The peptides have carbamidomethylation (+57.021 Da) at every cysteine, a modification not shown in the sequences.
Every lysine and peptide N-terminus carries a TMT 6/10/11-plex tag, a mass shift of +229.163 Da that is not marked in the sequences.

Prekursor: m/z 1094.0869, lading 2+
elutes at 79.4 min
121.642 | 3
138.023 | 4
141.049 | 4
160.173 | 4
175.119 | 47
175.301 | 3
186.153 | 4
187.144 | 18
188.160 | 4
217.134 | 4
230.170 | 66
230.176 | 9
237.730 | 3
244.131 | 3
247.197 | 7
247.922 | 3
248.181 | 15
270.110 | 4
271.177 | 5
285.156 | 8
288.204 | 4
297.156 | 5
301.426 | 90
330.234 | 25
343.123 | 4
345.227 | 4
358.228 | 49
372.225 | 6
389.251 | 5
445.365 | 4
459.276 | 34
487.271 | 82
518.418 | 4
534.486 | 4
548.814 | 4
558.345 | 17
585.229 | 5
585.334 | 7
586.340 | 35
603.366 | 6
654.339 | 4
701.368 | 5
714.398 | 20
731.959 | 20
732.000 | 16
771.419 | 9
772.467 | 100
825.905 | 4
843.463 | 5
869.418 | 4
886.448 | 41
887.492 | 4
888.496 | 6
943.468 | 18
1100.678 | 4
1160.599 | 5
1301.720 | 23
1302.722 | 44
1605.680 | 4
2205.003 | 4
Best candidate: QEVQGDGPFLDGINVTIR
P(correct): 0.99
Theoretical neutral mass: 2186.1534 Da; Cleavages seen: 12 of 17; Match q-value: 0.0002; Taxon: Mus musculus; Observed mass: 2186.159 Da
Marked peaks: y7 = 772.467; b2 = 487.271; cleaved tag = 230.170; b1 = 358.228; y1 = 175.119; b6 = 886.448; b3 = 586.340; a2 = 459.276; a1 = 330.234; y12 = 1301.720; b4 = 714.398; b7 = 943.468; a3 = 558.345; b5 = 771.419; int. VQG = 285.156; y5-NH3 = 585.334; y3-NH3 = 372.225; y2-NH3 = 271.177; y3 = 389.251; y2 = 288.204; b6-NH3 = 869.418; y8 = 887.492; int. DGP = 270.110

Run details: Organism: Mus musculus. Hippocampus extracted with RIPA; insoluble pellet in 8 M urea/2% SDS, in-gel digestion, TMT labeling, basic pH RP-HPLC into 80 fractions, 2.5 h C18 nanoLC gradient, Q Exactive HF data-dependent MS/MS. Digested with trypsin. Fragmentation was carried out by HCD, with Q Exactive HF as the instrument.